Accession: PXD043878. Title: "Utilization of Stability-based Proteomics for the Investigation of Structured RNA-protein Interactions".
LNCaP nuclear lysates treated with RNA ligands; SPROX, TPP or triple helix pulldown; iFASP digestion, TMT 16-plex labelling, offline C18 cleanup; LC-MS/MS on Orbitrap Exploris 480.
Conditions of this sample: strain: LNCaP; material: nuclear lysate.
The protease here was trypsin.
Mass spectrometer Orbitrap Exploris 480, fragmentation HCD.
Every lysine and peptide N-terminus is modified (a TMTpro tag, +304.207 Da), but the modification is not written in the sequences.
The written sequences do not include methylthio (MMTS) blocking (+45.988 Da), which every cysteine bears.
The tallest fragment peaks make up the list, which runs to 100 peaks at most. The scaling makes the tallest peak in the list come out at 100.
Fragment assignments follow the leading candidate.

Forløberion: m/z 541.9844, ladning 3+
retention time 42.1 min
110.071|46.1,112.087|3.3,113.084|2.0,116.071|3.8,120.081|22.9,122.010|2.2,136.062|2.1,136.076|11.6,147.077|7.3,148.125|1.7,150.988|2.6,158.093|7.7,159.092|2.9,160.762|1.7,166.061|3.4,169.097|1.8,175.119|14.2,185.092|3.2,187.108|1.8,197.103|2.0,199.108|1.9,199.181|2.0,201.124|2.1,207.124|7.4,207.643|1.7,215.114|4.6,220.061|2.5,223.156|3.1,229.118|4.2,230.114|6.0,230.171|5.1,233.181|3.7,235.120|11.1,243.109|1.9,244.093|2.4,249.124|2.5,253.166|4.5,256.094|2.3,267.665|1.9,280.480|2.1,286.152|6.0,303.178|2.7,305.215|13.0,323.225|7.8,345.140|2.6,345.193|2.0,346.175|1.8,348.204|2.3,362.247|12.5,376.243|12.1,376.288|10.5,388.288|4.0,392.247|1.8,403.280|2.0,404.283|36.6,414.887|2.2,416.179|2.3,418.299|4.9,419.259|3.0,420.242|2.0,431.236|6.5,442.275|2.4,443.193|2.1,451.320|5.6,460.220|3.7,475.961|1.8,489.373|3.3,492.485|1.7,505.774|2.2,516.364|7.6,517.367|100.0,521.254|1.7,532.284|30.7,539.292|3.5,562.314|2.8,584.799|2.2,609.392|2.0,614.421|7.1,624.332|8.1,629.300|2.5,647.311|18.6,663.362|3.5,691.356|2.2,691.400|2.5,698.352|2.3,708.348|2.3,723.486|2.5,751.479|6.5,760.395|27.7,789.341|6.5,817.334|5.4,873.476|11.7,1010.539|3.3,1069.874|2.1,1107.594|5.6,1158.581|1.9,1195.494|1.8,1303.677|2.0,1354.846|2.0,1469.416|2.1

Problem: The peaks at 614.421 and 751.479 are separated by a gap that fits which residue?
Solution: Gap of 137.058 observed, consistent with residue mass 137.059 for histidine (H).

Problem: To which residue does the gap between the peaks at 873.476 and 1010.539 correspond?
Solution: The gap equals 137.063 and corresponds to histidine (H), which has a residue mass of 137.059.

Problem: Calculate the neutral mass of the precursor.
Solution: M = (m/z − 1.00728) × 3 = 1622.931 Da.

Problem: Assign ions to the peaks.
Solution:
immonium H: 110.071
immonium R-NH3: 112.087
y1-NH3+: 158.093
y1+: 175.119
int(LD-CO): 201.124
int(PH-CO): 207.124
y2-NH3+: 215.114
int(LD): 229.118
int(TGA): 230.114
int(PH): 235.120
y3-NH3+: 286.152
y3+: 303.178
whole tag: 305.215
int(DTGA): 345.140
int(LPH): 348.204
b4++: 376.243
a1+: 376.288
b1+: 404.283
y5+: 431.236
a2+: 489.373
y10++: 505.774
b2+: 517.367
y6+: 532.284
b3+: 614.421
y7-H2O+: 629.300
y7+: 647.311
a4+: 723.486
b4+: 751.479
y8+: 760.395
y9+: 873.476
y10+: 1010.539
y11+: 1107.594

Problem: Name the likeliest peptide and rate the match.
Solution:
- VLPHILDTGAAGR | 0.99

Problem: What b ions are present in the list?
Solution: b1, b2, b3 and b4.

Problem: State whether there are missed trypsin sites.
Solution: No.

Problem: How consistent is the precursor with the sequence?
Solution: The theoretical m/z is 541.9882, which gives an error of -7.1 ppm.